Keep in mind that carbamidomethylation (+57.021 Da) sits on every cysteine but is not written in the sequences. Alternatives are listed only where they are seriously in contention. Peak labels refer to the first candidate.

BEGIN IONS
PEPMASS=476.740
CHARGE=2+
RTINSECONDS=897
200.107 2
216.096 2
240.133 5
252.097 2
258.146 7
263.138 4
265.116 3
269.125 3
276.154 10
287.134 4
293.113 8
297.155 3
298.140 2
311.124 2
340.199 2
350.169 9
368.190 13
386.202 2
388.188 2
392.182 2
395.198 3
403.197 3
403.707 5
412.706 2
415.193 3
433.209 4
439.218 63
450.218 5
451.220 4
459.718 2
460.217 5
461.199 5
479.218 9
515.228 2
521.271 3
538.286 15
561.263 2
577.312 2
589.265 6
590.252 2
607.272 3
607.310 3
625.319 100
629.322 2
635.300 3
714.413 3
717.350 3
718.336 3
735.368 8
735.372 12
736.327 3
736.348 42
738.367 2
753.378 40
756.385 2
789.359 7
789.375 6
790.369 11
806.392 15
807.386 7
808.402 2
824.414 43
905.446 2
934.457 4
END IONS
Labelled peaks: y2 +EK = 276.154; y3 +Y = 439.218; y4 +V = 538.286; y5 +S = 625.319; y6 +Q = 753.378; y7 +A = 824.414; y7++ = 412.706; b5 = 415.193; y2-H2O = 258.146; y5-H2O = 607.310; y6-H2O = 735.368; y6-NH3 = 736.348; y6-H2O++ = 368.190; y7-NH3 = 807.386; y7-H2O++ = 403.707; int QS = 216.096; int VY = 263.138; int YE-CO = 265.116; int AQS-H2O = 269.125; int AQS = 287.134; int YE = 293.113; int SVY = 350.169; int AQSV = 386.202; int VYE = 392.182
Possible sequences:
1) GAAQSVYEK [99%]
Modifications: none
Elemental formula: C41H65N11O15
Intensity explained: 71%
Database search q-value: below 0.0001
Protein match: DUF4167 domain-containing protein (CCNA_00920, A0A0H3C6N5)
Protein's organism: Caulobacter vibrioides

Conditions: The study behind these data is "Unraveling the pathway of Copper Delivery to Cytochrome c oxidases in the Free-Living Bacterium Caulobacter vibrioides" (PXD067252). The sample derives from Caulobacter vibrioides NA1000. Experimental condition: strain: NA1000; material: whole cells. The digest was prepared with trypsin. Instrument: timsTOF Pro.